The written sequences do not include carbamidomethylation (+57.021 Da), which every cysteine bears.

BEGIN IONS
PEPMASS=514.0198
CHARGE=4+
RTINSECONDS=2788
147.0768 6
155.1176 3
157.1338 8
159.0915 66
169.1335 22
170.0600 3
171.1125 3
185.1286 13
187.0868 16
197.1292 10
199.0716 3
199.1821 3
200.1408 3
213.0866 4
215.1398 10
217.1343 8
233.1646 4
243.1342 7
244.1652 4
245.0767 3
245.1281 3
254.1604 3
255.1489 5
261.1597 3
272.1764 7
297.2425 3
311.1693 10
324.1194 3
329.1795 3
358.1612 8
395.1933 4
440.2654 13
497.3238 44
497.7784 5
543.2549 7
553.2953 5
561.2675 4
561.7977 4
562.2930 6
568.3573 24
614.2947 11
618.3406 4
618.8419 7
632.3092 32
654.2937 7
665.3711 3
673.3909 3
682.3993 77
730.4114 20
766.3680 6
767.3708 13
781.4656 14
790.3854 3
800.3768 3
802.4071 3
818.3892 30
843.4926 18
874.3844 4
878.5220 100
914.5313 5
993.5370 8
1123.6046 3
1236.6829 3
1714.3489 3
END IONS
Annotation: 244.17 = y2 +PK; 497.32 = y4 +PR; 568.36 = y5 +A; 682.40 = y6 +N; 781.47 = y7 +V; 261.16 = y7³⁺; 878.52 = y8 +P; 993.54 = y9 +D; 561.80 = y10²⁺ +E; 618.34 = y11²⁺ +L; 200.14 = b2 +KA; 329.18 = b3 +E; 561.27 = b5 +MT; 632.31 = b6 +A; 818.39 = b7 +W; 665.37 = y6-NH3; 553.30 = y10-NH3²⁺; 311.17 = b3-H2O; 543.25 = b5-H2O; 614.29 = b6-H2O; 800.38 = b7-H2O; 169.13 = internal PV-CO; 197.13 = internal PV; 213.09 = internal DP; 215.14 = internal LE-CO; 243.13 = internal LE; 245.08 = internal ED; 254.16 = internal PR; 358.16 = internal LED; 159.09 = immonium W
Proposed peptides:
1. KAEMTAWLEDPVNAPRPK (prob. 99%)
Mass error: +1.9 ppm | Backbone bonds with an ion: 13 of 17 | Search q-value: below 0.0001 | Protein match: Amine oxidase (SMACR_00731, A0A8S9A3S4) | Residues: 46-63 | Species: Sordaria macrospora | Measured neutral mass: 2052.050 Da | Order not shown by the fragments: K1-A2, M4-T5, P15-R16, P17-K18

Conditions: Sample: Sordaria macrospora. Sample details: strain: R19027 (wild type); genotype: wild type; genome: PRJNA391581; material: mycelium; time: 7 days; medium: BMM liquid medium; method: trypsin digestion, pH 8. Protease used: trypsin.